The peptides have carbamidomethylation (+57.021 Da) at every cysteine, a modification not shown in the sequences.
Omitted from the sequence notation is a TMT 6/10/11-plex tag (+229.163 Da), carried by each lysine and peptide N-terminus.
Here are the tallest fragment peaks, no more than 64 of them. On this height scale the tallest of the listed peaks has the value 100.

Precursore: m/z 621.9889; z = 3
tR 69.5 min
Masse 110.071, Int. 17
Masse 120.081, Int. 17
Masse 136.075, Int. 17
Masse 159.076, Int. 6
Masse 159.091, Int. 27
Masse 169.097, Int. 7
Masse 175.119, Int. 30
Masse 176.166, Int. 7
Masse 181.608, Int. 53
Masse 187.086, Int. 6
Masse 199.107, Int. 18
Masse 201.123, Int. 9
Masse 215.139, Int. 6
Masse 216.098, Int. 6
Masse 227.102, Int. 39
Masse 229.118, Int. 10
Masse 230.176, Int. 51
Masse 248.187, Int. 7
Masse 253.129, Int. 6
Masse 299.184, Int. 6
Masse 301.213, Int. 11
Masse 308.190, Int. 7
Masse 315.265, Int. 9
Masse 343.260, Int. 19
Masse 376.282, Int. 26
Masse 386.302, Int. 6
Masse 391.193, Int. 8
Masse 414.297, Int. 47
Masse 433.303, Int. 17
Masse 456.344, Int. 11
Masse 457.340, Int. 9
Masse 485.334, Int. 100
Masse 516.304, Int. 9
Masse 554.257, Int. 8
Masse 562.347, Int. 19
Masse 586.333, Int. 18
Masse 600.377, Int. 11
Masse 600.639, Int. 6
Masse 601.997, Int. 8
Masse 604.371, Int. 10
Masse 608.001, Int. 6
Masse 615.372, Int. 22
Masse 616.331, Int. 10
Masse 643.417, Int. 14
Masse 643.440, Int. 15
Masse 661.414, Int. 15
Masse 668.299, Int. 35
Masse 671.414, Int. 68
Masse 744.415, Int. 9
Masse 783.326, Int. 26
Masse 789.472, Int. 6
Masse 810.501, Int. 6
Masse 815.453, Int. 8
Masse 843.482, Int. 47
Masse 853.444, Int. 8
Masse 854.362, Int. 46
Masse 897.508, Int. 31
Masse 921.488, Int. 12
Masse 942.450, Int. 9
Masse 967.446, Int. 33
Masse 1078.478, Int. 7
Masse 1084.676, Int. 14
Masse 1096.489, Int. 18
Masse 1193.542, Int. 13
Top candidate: LAAWPEIADNYSER
Confidence: 0.99
Not ruled out: nothing close
Calculated mass: 1862.9366 Da; Mass error: +4.4 ppm; Explained intensity: 37%; Bonds covered: 9 of 13; From protein: Cyclopropane-fatty-acyl-phospholipid synthase (cfa, P0A9H7); Residues: 329-342; Taxon: Escherichia coli; Peptide ends: one end was not made by the enzyme; Residues whose order the peaks leave open: L1-W4, S12-E13
Ion assignments:
m/z 175.119: y1
m/z 391.193: y3
m/z 554.257: y4
m/z 668.299: y5
m/z 783.326: y6
m/z 854.362: y7
m/z 967.446: y8
m/z 1096.489: y9
m/z 1193.542: y10
m/z 671.414: b4
m/z 897.508: b6
m/z 1078.478: y9-H2O
m/z 643.417: a4
m/z 199.107: PE-CO internal
m/z 227.102: PE internal
m/z 136.075: Y immonium
m/z 159.091: W immonium

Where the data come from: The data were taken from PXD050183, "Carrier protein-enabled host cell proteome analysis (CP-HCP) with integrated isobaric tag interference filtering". Sample organism: Escherichia coli. Sample conditions: strain: DH5-alpha; material: cell lysate digest; medium: LB broth. Protease for the digest: trypsin. Measured on Orbitrap Fusion (HCD).